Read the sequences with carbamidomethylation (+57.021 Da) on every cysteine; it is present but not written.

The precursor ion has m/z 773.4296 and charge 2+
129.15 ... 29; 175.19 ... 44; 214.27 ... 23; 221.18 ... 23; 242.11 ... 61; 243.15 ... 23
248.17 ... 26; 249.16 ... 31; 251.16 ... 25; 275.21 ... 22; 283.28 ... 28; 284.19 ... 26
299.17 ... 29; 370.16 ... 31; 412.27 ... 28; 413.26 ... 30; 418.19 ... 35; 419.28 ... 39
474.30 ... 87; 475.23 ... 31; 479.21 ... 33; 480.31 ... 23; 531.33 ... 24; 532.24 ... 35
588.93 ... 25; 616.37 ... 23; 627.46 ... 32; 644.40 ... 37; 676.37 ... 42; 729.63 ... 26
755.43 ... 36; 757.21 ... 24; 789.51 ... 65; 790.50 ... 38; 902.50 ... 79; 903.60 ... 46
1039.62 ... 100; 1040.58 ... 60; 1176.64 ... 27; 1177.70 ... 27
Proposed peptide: LQQHHLLSDVTVR (0.99)
Elemental formula: C67H112N22O20
Explained intensity: 58%
Bonds covered: 8 of 12
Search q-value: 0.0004
Observed mass: 1544.845 Da
Order taken from the database: L1-Q2, S8-D9, V10-V12
Labelled peaks: 1039.62 y9, 474.30 y4, 902.50 y8, 789.51 y7, 242.11 b2, 1040.58 y9 M+1, 903.60 y8 M+1, 175.19 y1, 676.37 y6, 790.50 y7 M+1, 644.40 b5, 479.21 b8(2+) or a4, 475.23 y4 M+1, 370.16 b3, 1176.64 y10, 588.93 y10(2+), 616.37 a5, 214.27 a2

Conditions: The sample originates from Homo sapiens. Digest: trypsin. Recorded with HCD fragmentation (instrument: Q Exactive HF). Expect fragment mass errors of up to 0.5 m/z.